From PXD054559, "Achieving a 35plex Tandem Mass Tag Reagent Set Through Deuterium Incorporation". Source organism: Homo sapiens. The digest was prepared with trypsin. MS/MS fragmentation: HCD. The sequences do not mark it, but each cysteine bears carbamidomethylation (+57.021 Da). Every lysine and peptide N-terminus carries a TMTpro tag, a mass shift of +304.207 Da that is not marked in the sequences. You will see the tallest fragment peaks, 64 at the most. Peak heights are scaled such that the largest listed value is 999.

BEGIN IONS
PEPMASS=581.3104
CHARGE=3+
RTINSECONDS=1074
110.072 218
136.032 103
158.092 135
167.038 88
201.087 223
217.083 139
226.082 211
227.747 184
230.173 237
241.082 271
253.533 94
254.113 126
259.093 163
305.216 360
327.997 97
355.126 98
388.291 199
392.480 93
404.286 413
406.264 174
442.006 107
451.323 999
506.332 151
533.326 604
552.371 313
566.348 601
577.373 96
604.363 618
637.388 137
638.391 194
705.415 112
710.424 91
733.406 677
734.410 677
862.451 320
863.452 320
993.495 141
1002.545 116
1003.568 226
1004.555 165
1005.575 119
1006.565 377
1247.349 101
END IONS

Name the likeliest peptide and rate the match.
{"VEAEEENADK": "99%"}

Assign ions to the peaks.
451.323 y1, 734.410 y4-NH3, 733.406 b4, 604.363 b3, 533.326 b2, 566.348 y2, 404.286 b1, 305.216 intact tag, 862.451 b5, 863.452 y5-NH3, 241.082 int EE-H2O, 201.087 int EA, 259.093 int EE, 637.388 y3, 705.415 a4